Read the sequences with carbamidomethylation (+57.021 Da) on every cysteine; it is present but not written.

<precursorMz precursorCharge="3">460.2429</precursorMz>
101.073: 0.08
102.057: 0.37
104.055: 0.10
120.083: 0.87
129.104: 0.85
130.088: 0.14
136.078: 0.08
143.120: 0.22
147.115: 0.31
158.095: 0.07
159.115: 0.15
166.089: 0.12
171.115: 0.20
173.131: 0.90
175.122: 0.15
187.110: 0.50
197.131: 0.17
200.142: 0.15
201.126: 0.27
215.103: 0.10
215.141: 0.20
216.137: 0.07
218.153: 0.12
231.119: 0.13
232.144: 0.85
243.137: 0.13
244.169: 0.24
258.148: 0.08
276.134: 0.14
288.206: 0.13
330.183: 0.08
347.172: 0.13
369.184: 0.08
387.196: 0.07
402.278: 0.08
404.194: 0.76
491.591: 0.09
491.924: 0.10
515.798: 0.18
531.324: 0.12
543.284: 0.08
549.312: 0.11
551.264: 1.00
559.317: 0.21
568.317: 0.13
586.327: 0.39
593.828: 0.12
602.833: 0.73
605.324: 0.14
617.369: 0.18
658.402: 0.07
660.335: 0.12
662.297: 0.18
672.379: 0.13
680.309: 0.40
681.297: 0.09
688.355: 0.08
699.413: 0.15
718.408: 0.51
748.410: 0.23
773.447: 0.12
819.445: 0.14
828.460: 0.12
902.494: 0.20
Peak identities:
551.264	y5
120.083	F immonium
232.144	y2
404.194	y4
680.309	y6
586.327	b6
102.057	E immonium
662.297	y6-H2O
200.142	b2
699.413	b7
175.122	y1
276.134	y5^2+
347.172	y3
568.317	b6-H2O
828.460	b8
258.148	int. VGT
158.095	y1-NH3
Rank 1: AKVGTEIEFGDGR (0.99)
Elemental formula: C59H95N17O21; Monoisotopic mass: 1377.6888 Da; Matched intensity: 39%; Cleavages seen: 8 of 12; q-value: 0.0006; Protein match: S-adenosylmethionine:tRNA ribosyltransferase-isomerase (queA, A0AAW9K4V4); Position in protein: 103-115; Observed mass: 1377.707 Da; Residues the ladder does not order: A1-K2, V3-E6

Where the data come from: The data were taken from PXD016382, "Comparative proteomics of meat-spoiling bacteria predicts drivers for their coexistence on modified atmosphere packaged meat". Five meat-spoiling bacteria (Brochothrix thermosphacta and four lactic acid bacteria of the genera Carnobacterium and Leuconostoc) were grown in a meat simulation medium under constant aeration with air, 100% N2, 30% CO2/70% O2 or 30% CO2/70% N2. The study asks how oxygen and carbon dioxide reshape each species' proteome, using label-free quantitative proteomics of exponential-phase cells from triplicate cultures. The sample: material: bacterial cells; medium: meat simulation medium; time: exponential growth phase. Digestion enzyme: trypsin. Acquired on Q Exactive HF-X with HCD.